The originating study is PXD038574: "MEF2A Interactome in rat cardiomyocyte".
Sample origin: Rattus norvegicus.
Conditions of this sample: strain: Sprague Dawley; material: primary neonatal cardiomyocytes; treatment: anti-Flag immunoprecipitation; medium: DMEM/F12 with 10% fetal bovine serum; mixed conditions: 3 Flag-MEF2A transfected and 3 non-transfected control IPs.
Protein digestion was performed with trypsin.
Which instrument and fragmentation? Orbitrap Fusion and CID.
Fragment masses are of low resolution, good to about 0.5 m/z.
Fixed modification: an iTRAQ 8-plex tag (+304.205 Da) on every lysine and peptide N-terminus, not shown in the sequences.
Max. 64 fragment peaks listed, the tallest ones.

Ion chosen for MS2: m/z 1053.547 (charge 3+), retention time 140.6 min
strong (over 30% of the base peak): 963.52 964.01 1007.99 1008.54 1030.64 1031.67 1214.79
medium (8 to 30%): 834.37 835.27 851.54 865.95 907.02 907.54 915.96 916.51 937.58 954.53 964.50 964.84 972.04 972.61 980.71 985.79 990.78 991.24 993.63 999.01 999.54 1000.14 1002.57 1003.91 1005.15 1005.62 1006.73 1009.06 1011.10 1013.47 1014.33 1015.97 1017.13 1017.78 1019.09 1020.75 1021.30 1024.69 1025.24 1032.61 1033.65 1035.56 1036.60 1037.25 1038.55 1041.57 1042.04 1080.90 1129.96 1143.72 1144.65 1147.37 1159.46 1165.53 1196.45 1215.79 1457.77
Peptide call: GGGGFGGGPGPGGLQSGQ[Deamidated]TIALPAQGLIEFR - 0.25 or GGGGFGGGPGPGGLQ[Deamidated]SGQTIALPAQGLIEFR - 0.05
Neutral mass: 3157.619 Da
Labelled peaks (best match): b8+ or y16++ at 851.54; b18++ at 865.95; b19++ or y8-NH3+ at 916.51; b20-H2O++ at 964.01; y18++ at 972.04; b10+ at 1005.62; b10+ isotope at 1006.73; b21++ at 1008.54; y9+ at 1030.64; y9+ isotope at 1031.67; y10+ at 1143.72; y10+ isotope at 1144.65; y11+ at 1214.79; y11+ isotope at 1215.79; b15+ at 1457.77